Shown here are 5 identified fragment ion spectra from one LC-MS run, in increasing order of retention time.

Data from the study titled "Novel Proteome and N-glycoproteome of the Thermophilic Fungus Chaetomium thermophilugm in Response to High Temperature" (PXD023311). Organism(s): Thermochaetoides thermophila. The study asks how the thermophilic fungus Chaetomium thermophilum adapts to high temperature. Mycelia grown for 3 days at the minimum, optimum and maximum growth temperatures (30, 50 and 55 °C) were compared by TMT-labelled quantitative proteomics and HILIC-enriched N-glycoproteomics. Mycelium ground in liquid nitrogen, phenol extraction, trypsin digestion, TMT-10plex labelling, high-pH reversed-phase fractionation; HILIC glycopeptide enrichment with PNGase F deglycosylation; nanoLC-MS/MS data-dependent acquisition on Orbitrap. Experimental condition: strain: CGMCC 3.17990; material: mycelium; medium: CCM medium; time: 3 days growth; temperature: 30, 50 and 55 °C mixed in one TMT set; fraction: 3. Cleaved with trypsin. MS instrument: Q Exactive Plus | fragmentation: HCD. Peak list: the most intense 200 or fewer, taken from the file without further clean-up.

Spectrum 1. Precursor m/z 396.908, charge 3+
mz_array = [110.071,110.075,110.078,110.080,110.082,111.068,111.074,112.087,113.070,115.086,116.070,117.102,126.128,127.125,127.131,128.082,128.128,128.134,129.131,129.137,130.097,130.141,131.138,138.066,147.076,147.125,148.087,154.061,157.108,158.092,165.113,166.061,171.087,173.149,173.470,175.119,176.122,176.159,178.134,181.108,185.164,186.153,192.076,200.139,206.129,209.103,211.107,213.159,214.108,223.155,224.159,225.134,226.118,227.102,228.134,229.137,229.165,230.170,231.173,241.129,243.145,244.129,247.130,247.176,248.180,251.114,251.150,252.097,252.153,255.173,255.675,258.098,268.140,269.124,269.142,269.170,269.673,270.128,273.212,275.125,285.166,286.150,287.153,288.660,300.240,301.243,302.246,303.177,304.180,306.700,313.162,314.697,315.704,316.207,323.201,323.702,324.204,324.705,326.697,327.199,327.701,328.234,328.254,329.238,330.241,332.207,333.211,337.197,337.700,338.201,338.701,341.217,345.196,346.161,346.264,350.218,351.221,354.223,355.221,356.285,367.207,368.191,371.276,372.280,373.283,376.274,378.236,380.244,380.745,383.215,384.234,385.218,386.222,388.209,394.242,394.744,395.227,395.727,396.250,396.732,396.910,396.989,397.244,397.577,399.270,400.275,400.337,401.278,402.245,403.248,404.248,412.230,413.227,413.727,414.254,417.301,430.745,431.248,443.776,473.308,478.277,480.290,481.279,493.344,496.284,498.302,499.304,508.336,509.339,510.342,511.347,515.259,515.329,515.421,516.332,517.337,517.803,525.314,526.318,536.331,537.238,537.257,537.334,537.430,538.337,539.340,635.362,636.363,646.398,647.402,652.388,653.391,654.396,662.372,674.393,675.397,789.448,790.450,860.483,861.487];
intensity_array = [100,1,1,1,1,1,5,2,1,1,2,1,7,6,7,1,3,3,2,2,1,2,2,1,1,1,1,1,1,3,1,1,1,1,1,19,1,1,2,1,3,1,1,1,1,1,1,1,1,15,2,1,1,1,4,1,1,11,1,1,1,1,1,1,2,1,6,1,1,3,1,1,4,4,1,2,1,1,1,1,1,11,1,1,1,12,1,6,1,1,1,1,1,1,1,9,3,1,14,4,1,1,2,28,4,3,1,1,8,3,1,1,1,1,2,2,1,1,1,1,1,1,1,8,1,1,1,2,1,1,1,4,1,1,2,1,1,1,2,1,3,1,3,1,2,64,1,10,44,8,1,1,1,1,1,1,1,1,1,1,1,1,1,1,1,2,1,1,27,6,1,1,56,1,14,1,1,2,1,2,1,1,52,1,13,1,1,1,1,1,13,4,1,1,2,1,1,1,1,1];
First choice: (+229.16)-VAHHIVQR - almost certain
Cleavages seen: 7 of 7
Annotation: 175.119 is y(1); 303.177 is y(2); 402.245 is y(3); 515.329 is y(4); 652.388 is y(5); 326.697 is y(5)++; 789.448 is y(6); 395.227 is y(6)++; 860.483 is y(7); 430.745 is y(7)++; 329.238 is b(1); 400.275 is b(2); 537.334 is b(3); 269.170 is b(3)++; 674.393 is b(4); 337.700 is b(4)++; 394.242 is b(5)++; 443.776 is b(6)++; 157.108 is y(1)-H2O; 158.092 is y(1)-NH3; 285.166 is y(2)-H2O; 286.150 is y(2)-NH3; 384.234 is y(3)-H2O; 385.218 is y(3)-NH3; 498.302 is y(4)-NH3; 635.362 is y(5)-NH3; 301.243 is a(1); 372.280 is a(2); 509.339 is a(3); 646.398 is a(4); 396.910 is p+++; 181.108 is AH-CO internal; 185.164 is IV-CO internal; 200.139 is VQ-CO internal; 209.103 is AH internal; 213.159 is IV internal; 223.155 is HI-CO internal; 228.134 is VQ internal; 247.130 is HH-CO internal; 251.150 is HI internal; 275.125 is HH internal; 341.217 is IVQ internal; 346.161 is AHH internal; 350.218 is HIV internal; 388.209 is HHI internal; 478.277 is HIVQ internal; 110.071 is immonium H; 112.087 is immonium R-NH3; 230.170 is tag ion; 126.128 is reporter ion; 127.125 is reporter ion; 127.131 is reporter ion; 128.128 is reporter ion; 128.134 is reporter ion; 129.131 is reporter ion; 129.137 is reporter ion; 130.141 is reporter ion; 131.138 is reporter ion; 176.122 is y(1) iso1; 224.159 is HI-CO internal iso1; 229.137 is VQ internal iso1; 231.173 is tag ion iso1; 252.153 is HI internal iso1; 269.673 is b(3)++ iso1; 287.153 is y(2)-NH3 iso1; 302.246 is a(1) iso1; 304.180 is y(2) iso1; 327.199 is y(5)++ iso1; 327.701 is y(5)++ iso2; 330.241 is b(1) iso1; 338.201 is b(4)++ iso1; 338.701 is b(4)++ iso2; 351.221 is HIV internal iso1; 373.283 is a(2) iso1; 386.222 is y(3)-NH3 iso1; 394.744 is b(5)++ iso1; 395.727 is y(6)++ iso1; 397.244 is p+++ iso1; 397.577 is p+++ iso2; 401.278 is b(2) iso1; 403.248 is y(3) iso1; 404.248 is y(3) iso2; 431.248 is y(7)++ iso1; 499.304 is y(4)-NH3 iso1; 510.342 is a(3) iso1; 511.347 is a(3) iso2; 516.332 is y(4) iso1; 517.337 is y(4) iso2; 538.337 is b(3) iso1; 539.340 is b(3) iso2; 636.363 is y(5)-NH3 iso1; 647.402 is a(4) iso1; 653.391 is y(5) iso1; 654.396 is y(5) iso2; 675.397 is b(4) iso1; 790.450 is y(6) iso1; 861.487 is y(7) iso1

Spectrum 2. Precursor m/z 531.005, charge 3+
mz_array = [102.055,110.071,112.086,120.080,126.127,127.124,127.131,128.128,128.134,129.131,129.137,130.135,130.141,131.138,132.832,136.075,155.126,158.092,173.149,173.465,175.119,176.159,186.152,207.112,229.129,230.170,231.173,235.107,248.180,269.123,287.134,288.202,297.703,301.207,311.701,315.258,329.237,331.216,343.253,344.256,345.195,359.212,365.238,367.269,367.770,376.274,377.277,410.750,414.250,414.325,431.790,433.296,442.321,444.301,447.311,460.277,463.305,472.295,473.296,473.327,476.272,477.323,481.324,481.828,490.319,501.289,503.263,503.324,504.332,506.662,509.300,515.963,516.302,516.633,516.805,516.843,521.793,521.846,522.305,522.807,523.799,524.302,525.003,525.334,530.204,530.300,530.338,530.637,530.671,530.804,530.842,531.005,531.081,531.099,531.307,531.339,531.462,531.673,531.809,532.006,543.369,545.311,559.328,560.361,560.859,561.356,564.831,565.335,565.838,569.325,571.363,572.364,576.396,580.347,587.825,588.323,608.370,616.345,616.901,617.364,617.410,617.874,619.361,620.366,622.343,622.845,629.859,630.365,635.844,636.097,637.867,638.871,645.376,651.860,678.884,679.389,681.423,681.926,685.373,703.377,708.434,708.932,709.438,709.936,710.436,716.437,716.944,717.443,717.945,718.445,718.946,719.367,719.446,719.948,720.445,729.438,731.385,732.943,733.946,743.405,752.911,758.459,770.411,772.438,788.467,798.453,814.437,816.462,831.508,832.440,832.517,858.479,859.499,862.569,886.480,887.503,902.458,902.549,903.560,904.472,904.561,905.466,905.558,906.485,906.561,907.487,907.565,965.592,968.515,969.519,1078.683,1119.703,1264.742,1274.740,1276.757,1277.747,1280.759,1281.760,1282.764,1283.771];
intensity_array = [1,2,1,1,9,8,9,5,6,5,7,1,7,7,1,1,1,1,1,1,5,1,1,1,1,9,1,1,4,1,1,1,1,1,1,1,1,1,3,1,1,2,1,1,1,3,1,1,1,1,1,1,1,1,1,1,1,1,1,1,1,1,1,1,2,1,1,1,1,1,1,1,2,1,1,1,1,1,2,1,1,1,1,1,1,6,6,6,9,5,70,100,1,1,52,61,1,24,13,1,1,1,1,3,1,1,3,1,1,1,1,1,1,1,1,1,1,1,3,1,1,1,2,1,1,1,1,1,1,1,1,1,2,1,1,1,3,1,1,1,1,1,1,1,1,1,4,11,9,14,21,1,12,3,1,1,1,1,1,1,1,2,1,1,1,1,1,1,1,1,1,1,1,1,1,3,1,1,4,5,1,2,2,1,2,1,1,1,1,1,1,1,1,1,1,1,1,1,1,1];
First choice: (+229.16)-EISAVEK(+229.16)K(+229.16) - highly likely
Cleavages seen: 7 of 7
Annotation: 376.274 is y(1); 367.269 is y(2)++; 862.569 is y(3); 431.790 is y(3)++; 481.324 is y(4)++; 516.843 is y(5)++; 1119.703 is y(6); 560.361 is y(6)++; 616.901 is y(7)++; 359.212 is b(1); 472.295 is b(2); 559.328 is b(3); 630.365 is b(4); 729.438 is b(5); 858.479 is b(6); 608.370 is b(7)++; 331.216 is a(1); 444.301 is a(2); 525.003 is p-H2O+++; 531.005 is p+++; 102.055 is immonium E; 230.170 is tag ion; 126.127 is reporter ion; 127.124 is reporter ion; 127.131 is reporter ion; 128.128 is reporter ion; 128.134 is reporter ion; 129.131 is reporter ion; 129.137 is reporter ion; 130.135 is reporter ion; 130.141 is reporter ion; 131.138 is reporter ion; 231.173 is tag ion iso1; 367.770 is y(2)++ iso1; 377.277 is y(1) iso1; 473.296 is b(2) iso1; 481.828 is y(4)++ iso1; 525.334 is p-H2O+++ iso1; 560.859 is y(6)++ iso1; 561.356 is y(6)++ iso2

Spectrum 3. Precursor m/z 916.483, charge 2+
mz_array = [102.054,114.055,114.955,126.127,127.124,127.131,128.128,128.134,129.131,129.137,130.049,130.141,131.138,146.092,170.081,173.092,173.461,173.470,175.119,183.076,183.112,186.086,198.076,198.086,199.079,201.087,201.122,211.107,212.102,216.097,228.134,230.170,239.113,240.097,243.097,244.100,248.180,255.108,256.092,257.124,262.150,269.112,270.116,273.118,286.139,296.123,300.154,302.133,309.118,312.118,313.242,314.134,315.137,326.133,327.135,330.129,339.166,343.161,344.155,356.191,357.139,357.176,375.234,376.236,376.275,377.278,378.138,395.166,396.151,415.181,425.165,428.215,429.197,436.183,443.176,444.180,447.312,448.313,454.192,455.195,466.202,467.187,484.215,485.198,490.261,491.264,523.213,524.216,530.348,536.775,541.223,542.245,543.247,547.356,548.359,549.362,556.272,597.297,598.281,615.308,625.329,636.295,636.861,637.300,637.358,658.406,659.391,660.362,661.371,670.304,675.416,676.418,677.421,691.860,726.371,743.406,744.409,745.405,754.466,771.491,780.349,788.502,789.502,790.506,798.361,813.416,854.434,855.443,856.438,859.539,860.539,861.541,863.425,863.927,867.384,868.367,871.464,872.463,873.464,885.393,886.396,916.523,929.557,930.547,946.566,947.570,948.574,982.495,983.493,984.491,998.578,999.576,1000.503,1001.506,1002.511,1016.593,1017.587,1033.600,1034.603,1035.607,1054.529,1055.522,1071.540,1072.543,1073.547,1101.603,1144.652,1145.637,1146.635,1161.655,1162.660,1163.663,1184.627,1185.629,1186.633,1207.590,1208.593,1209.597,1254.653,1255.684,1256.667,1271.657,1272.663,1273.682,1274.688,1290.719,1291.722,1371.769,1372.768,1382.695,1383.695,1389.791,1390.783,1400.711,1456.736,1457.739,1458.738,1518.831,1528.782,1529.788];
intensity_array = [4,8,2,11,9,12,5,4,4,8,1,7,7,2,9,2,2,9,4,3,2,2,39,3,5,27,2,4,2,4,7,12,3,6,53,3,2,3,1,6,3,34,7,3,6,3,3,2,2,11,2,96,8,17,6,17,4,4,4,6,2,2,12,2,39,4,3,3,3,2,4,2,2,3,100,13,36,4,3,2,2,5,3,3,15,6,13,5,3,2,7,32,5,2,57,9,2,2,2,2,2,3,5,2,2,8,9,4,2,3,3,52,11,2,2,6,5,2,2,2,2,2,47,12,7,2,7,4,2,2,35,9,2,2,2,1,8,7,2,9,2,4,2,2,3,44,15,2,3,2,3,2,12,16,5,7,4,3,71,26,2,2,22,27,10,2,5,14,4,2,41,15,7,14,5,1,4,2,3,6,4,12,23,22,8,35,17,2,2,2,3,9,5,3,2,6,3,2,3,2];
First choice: (+42.01)-AEAEVQQSSALQTAK(+229.16) - almost certain
Cleavages seen: 14 of 14
Annotation: 376.275 is y(1); 447.312 is y(2); 548.359 is y(3); 676.418 is y(4); 789.502 is y(5); 860.539 is y(6); 947.570 is y(7); 1034.603 is y(8); 1162.660 is y(9); 1290.719 is y(10); 1389.791 is y(11); 1518.831 is y(12); 114.055 is b(1); 243.097 is b(2); 314.134 is b(3); 443.176 is b(4); 542.245 is b(5); 670.304 is b(6); 798.361 is b(7); 885.393 is b(8); 530.348 is y(3)-H2O; 658.406 is y(4)-H2O; 659.391 is y(4)-NH3; 771.491 is y(5)-H2O; 929.557 is y(7)-H2O; 930.547 is y(7)-NH3; 1016.593 is y(8)-H2O; 1144.652 is y(9)-H2O; 1145.637 is y(9)-NH3; 1273.682 is y(10)-NH3; 636.861 is y(10)-H2O++; 1371.769 is y(11)-H2O; 1372.768 is y(11)-NH3; 296.123 is b(3)-H2O; 425.165 is b(4)-H2O; 780.349 is b(7)-H2O; 867.384 is b(8)-H2O; 868.367 is b(8)-NH3; 286.139 is a(3); 415.181 is a(4); 173.092 is TA internal; 183.076 is EA-H2O internal; 198.086 is QS-H2O internal; 201.087 is EA internal; 216.097 is QS internal; 228.134 is VQ internal; 257.124 is QQ internal; 300.154 is AEV internal; 312.118 is EAE-H2O internal; 330.129 is EAE internal; 339.166 is EVQ-H2O internal; 344.155 is QQS internal; 356.191 is VQQ internal; 357.176 is EVQ internal; 428.215 is AEVQ internal; 429.197 is EAEV internal; 102.054 is immonium E; 230.170 is tag ion; 126.127 is reporter ion; 127.124 is reporter ion; 127.131 is reporter ion; 128.128 is reporter ion; 128.134 is reporter ion; 129.131 is reporter ion; 129.137 is reporter ion; 130.141 is reporter ion; 131.138 is reporter ion; 244.100 is b(2) iso1; 315.137 is b(3) iso1; 377.278 is y(1) iso1; 444.180 is b(4) iso1; 448.313 is y(2) iso1; 543.247 is b(5) iso1; 549.362 is y(3) iso1; 637.358 is y(10)-H2O++ iso1; 677.421 is y(4) iso1; 790.506 is y(5) iso1; 861.541 is y(6) iso1; 886.396 is b(8) iso1; 948.574 is y(7) iso1; 1017.587 is y(8)-H2O iso1; 1035.607 is y(8) iso1; 1146.635 is y(9)-NH3 iso1; 1163.663 is y(9) iso1; 1274.688 is y(10)-NH3 iso1; 1291.722 is y(10) iso1; 1390.783 is y(11) iso1

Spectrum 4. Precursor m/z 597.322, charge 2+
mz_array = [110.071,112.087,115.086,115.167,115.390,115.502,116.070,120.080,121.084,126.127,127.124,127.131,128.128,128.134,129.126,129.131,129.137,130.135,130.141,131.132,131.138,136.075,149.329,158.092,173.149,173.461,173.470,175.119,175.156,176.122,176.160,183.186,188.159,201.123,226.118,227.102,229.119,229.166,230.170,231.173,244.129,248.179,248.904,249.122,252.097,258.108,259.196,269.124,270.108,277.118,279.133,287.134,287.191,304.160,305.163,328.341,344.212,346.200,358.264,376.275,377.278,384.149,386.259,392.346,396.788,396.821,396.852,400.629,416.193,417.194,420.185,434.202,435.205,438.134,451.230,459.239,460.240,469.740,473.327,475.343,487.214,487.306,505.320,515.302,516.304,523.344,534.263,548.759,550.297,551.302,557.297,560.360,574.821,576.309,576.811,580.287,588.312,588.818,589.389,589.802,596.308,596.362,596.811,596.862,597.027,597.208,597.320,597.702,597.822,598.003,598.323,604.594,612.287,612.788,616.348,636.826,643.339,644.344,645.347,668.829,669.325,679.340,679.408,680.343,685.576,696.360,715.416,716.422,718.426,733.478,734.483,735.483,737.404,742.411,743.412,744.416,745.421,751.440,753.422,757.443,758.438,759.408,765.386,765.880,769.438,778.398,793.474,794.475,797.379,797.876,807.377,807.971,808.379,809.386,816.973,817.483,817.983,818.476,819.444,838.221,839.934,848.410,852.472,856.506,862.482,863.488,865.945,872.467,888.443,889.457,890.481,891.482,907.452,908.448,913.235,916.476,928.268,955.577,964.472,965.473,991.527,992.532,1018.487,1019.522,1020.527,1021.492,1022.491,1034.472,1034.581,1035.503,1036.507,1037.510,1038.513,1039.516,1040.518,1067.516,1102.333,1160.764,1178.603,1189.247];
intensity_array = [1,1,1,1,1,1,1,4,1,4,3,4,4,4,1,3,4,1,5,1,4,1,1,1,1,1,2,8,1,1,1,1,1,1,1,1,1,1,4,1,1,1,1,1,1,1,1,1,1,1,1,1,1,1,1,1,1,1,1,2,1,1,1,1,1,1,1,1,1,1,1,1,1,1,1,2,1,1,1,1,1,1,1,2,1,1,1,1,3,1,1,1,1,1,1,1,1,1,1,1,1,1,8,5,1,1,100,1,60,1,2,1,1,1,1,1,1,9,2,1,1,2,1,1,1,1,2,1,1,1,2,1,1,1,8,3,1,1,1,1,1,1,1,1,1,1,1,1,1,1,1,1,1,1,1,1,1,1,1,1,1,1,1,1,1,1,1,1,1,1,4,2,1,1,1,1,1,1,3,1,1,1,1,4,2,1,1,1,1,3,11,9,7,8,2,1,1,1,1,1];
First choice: (+229.16)-GVEEVFER - almost certain
Cleavages seen: 7 of 7
Annotation: 175.119 is y(1); 304.160 is y(2); 451.230 is y(3); 550.297 is y(4); 679.340 is y(5); 808.379 is y(6); 907.452 is y(7); 287.191 is b(1); 386.259 is b(2); 515.302 is b(3); 644.344 is b(4); 743.412 is b(5); 890.481 is b(6); 1019.522 is b(7); 158.092 is y(1)-NH3; 287.134 is y(2)-NH3; 434.202 is y(3)-NH3; 872.467 is b(6)-H2O; 259.196 is a(1); 358.264 is a(2); 487.306 is a(3); 616.348 is a(4); 715.416 is a(5); 862.482 is a(6); 991.527 is a(7); 588.312 is p-H2O++; 597.320 is p++; 201.123 is VE-CO internal; 229.119 is VE internal; 249.122 is FE-CO internal; 277.118 is FE internal; 112.087 is immonium R-NH3; 120.080 is immonium F; 230.170 is tag ion; 126.127 is reporter ion; 127.124 is reporter ion; 127.131 is reporter ion; 128.128 is reporter ion; 128.134 is reporter ion; 129.126 is reporter ion; 129.131 is reporter ion; 129.137 is reporter ion; 130.135 is reporter ion; 130.141 is reporter ion; 131.132 is reporter ion; 131.138 is reporter ion; 121.084 is immonium F iso1; 176.122 is y(1) iso1; 231.173 is tag ion iso1; 305.163 is y(2) iso1; 435.205 is y(3)-NH3 iso1; 516.304 is b(3) iso1; 551.302 is y(4) iso1; 588.818 is p-H2O++ iso1; 597.822 is p++ iso1; 598.323 is p++ iso2; 645.347 is b(4) iso1; 680.343 is y(5) iso1; 716.422 is a(5) iso1; 744.416 is b(5) iso1; 745.421 is b(5) iso2; 809.386 is y(6) iso1; 863.488 is a(6) iso1; 891.482 is b(6) iso1; 908.448 is y(7) iso1; 992.532 is a(7) iso1; 1020.527 is b(7) iso1

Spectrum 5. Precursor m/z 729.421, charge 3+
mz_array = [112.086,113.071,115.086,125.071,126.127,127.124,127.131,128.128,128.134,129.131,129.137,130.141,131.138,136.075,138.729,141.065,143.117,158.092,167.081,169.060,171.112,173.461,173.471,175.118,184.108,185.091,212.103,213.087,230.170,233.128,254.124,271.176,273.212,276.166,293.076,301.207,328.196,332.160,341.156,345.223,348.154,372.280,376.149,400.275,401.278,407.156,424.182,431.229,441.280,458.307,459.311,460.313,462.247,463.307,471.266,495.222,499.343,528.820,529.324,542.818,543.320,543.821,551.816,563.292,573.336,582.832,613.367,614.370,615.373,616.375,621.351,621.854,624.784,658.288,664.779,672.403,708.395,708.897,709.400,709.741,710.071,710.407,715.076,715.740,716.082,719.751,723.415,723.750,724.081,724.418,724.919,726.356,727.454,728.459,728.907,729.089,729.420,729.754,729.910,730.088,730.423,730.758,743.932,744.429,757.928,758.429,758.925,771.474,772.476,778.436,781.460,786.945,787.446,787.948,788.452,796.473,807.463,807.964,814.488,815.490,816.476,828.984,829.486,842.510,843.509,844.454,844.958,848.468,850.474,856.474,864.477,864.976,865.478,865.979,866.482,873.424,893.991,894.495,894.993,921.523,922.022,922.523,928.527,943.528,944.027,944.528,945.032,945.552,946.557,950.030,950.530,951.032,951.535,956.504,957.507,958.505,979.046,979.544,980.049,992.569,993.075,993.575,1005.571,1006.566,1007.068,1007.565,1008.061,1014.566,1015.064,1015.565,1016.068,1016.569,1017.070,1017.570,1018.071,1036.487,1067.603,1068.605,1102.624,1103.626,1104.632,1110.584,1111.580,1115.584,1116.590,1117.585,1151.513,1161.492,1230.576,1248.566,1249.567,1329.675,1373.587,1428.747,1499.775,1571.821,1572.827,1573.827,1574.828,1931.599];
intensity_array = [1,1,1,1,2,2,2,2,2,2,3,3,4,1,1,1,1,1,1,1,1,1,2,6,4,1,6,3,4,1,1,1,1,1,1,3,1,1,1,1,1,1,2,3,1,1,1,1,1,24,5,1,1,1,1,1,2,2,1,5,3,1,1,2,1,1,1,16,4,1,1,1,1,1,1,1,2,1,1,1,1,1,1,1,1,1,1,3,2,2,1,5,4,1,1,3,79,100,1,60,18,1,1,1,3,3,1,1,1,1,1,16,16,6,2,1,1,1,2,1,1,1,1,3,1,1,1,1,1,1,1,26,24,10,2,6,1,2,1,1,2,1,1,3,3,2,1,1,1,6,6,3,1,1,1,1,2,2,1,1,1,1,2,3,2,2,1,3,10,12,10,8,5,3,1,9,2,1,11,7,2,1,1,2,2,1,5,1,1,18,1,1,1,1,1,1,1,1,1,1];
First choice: (+229.16)-AVVDLSNRPYAVVDLGLR - almost certain
Cleavages seen: 17 of 17
Annotation: 175.118 is y(1); 345.223 is y(3); 458.307 is y(4); 573.336 is y(5); 672.403 is y(6); 771.474 is y(7); 842.510 is y(8); 1005.571 is y(9); 1102.624 is y(10); 551.816 is y(10)++; 786.945 is y(14)++; 844.454 is y(15)++; 893.991 is y(16)++; 943.528 is y(17)++; 301.207 is b(1); 400.275 is b(2); 499.343 is b(3); 614.370 is b(4); 727.454 is b(5); 814.488 is b(6); 928.527 is b(7); 542.818 is b(8)++; 708.395 is b(11)++; 757.928 is b(12)++; 807.463 is b(13)++; 864.976 is b(14)++; 921.523 is b(15)++; 950.030 is b(16)++; 1006.566 is b(17)++; 158.092 is y(1)-NH3; 271.176 is y(2)-NH3; 328.196 is y(3)-NH3; 441.280 is y(4)-NH3; 621.351 is y(11)-NH3++; 778.436 is y(14)-NH3++; 796.473 is b(6)-H2O; 1067.603 is b(8)-NH3; 582.832 is b(9)-NH3++; 273.212 is a(1); 372.280 is a(2); 723.415 is p-H2O+++; 723.750 is p-NH3+++; 729.420 is p+++; 143.117 is AV-CO internal; 171.112 is AV internal; 332.160 is PYA internal; 431.229 is PYAV internal; 471.266 is LSNR internal; 112.086 is immonium R-NH3; 136.075 is immonium Y; 230.170 is tag ion; 126.127 is reporter ion; 127.124 is reporter ion; 127.131 is reporter ion; 128.128 is reporter ion; 128.134 is reporter ion; 129.131 is reporter ion; 129.137 is reporter ion; 130.141 is reporter ion; 131.138 is reporter ion; 401.278 is b(2) iso1; 459.311 is y(4) iso1; 460.313 is y(4) iso2; 543.320 is b(8)++ iso1; 543.821 is b(8)++ iso2; 615.373 is b(4) iso1; 616.375 is b(4) iso2; 708.897 is b(11)++ iso1; 709.400 is b(11)++ iso2; 724.081 is p-NH3+++ iso1; 724.418 is p-NH3+++ iso2; 728.459 is b(5) iso1; 729.754 is p+++ iso1; 730.088 is p+++ iso2; 730.423 is p+++ iso3; 758.429 is b(12)++ iso1; 758.925 is b(12)++ iso2; 772.476 is y(7) iso1; 787.446 is y(14)++ iso1; 787.948 is y(14)++ iso2; 788.452 is y(14)++ iso3; 807.964 is b(13)++ iso1; 815.490 is b(6) iso1; 843.509 is y(8) iso1; 844.958 is y(15)++ iso1; 865.478 is b(14)++ iso1; 865.979 is b(14)++ iso2; 866.482 is b(14)++ iso3; 894.495 is y(16)++ iso1; 894.993 is y(16)++ iso2; 922.022 is b(15)++ iso1; 922.523 is b(15)++ iso2; 944.027 is y(17)++ iso1; 944.528 is y(17)++ iso2; 945.032 is y(17)++ iso3; 950.530 is b(16)++ iso1; 951.032 is b(16)++ iso2; 951.535 is b(16)++ iso3; 1007.068 is b(17)++ iso1; 1007.565 is b(17)++ iso2; 1008.061 is b(17)++ iso3; 1068.605 is b(8)-NH3 iso1; 1103.626 is y(10) iso1; 1104.632 is y(10) iso2